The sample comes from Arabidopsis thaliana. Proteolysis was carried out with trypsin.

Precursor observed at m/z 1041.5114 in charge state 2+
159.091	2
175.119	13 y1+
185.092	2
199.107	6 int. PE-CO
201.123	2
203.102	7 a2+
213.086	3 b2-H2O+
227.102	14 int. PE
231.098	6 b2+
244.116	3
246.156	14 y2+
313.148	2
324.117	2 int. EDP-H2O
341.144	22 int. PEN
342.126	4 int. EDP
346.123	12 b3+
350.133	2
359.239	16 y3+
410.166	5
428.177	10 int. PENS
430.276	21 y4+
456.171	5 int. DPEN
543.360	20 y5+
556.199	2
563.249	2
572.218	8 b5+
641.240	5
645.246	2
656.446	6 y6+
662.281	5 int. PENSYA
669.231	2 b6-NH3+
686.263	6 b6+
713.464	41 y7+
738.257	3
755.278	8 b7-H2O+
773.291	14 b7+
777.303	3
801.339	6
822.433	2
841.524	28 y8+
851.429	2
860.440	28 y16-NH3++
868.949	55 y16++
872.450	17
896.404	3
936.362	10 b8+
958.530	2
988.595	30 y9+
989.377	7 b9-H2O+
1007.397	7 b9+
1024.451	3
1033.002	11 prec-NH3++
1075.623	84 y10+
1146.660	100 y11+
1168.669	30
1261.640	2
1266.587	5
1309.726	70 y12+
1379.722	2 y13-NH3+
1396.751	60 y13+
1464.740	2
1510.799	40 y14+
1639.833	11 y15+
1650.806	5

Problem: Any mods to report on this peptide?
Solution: The answer is no.

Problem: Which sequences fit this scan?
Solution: {"TEDPENSYASFQGLLALAR": 0.99}

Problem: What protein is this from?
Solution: CAX-interacting protein 4 (CXIP4, Q84Y18), residues 52 to 70 (not unique: other genes encoding it, 2).

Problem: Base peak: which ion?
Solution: That's y11+ at m/z 1146.660, in other words the last 11 residues (ASFQGLLALAR), charge 1+.

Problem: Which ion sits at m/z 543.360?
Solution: The ion y5+ gives the peak at m/z 543.360; it corresponds to the last 5 residues (LALAR), charge 1+.